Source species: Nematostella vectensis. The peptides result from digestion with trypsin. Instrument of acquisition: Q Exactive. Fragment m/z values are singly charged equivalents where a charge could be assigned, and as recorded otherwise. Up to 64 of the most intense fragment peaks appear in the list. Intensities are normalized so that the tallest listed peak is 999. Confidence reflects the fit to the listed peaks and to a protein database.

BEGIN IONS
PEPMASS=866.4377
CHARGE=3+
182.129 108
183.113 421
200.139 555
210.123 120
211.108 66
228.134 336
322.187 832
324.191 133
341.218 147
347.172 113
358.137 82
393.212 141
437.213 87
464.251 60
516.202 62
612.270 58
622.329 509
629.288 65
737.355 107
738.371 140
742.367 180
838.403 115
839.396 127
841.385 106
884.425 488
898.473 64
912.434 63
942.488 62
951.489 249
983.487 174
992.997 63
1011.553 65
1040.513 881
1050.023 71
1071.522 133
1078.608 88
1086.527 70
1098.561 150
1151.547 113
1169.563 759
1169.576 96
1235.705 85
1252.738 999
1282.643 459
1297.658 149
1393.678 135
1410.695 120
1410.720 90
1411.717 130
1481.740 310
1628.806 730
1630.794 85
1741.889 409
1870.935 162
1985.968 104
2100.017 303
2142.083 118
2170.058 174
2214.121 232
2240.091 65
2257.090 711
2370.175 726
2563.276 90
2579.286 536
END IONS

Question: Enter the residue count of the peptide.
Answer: Its length is 23 residues.

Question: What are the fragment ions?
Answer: a2 = 200.139; b2-H2O = 210.123; b2-NH3 = 211.108; b2 = 228.134; y2 = 322.187; b3-NH3 = 324.191; b3 = 341.218; int. FAQ = 347.172; int. NNE = 358.137; y3 = 437.213; y5 = 622.329; y6 = 737.355; b8-H2O = 838.403; b8-NH3 = 839.396; y7 = 884.425; b9-H2O = 951.489; y8 = 983.487; y17^2 = 992.997; y9 = 1040.513; b10-H2O = 1098.561; y10-H2O = 1151.547; y10 = 1169.563; y11 = 1282.643; b12-H2O = 1297.658; y12-NH3 = 1393.678; y12 = 1410.695; b13-NH3 = 1411.717; y13 = 1481.740; y14 = 1628.806; y15 = 1741.889; y16 = 1870.935; y19 = 2170.058; y20 = 2257.090; y21 = 2370.175

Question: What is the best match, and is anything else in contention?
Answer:
  QVLSANNEIFAQIEGVFDGKDFR	99%

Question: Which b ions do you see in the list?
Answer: b2 and b3.